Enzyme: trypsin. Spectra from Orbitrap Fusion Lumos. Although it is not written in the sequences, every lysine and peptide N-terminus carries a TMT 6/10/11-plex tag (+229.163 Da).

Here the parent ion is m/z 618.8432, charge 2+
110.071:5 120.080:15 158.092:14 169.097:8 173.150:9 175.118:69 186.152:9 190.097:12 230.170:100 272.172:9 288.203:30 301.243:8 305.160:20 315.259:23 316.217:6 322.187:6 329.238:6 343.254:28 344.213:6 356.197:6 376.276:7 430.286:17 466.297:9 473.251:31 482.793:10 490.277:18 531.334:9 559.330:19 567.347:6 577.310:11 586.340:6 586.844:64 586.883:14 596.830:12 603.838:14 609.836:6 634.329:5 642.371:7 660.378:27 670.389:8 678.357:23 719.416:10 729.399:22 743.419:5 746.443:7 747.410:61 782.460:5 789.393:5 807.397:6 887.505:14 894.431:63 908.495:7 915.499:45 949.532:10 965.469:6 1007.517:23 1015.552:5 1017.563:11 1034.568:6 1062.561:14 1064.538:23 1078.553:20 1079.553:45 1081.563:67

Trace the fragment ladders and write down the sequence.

With m/z 618.8432 and charge 2+, the precursor has a neutral mass of 1235.672 Da.

y series | from C-terminus | start H2O + H+ (19.018):
y1 175.118: +156.100 = R
y2 322.187: +147.069 = F
y4 490.277: +168.090 = a gap that fits A + P (order open)
y5 577.310: +87.033 = S
y6 678.357: +101.047 = T
y7 807.397: +129.040 = E
y8 894.431: +87.034 = S
From the last y ion up to MH+: 342.25 = L/I with the terminal +229.16

For the b series, read from the N-terminus and start from a proton (1.007):
b1 343.254: +342.247 = L/I with the terminal +229.16
b2 430.286: +87.032 = S
b3 559.330: +129.044 = E
b4 660.378: +101.048 = T
b5 747.410: +87.032 = S
b7 915.499: +168.089 = a gap that fits A + P (order open)
b8 1062.561: +147.062 = F
From the last b ion to the whole peptide (MH+, less water): 156.11 = R

These singly charged ions give only part of the sequence: LSETS{168.089}FR. I and L are not distinguished.

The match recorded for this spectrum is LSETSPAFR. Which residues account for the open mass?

- PA: calculated 168.090, observed 168.089
Calculated mass 1235.671 Da; observed 1235.672 Da.

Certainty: very strong
Explained peaks: {"120.08": "imm. F", "158.09": "y1-NH3", "169.10": "int(PA)", "175.12": "y1", "230.17": "cleaved tag", "305.16": "y2-NH3", "315.26": "a1", "322.19": "y2", "343.25": "b1", "430.29": "b2", "473.25": "y4-NH3", "490.28": "y4", "531.33": "a3", "559.33": "b3", "577.31": "y5", "609.84": "prec-H2O^2+", "642.37": "b4-H2O", "660.38": "b4", "678.36": "y6", "719.42": "a5", "729.40": "b5-H2O", "747.41": "b5", "789.39": "y7-H2O", "807.40": "y7", "887.51": "a7", "894.43": "y8", "915.50": "b7", "1034.57": "a8", "1062.56": "b8"}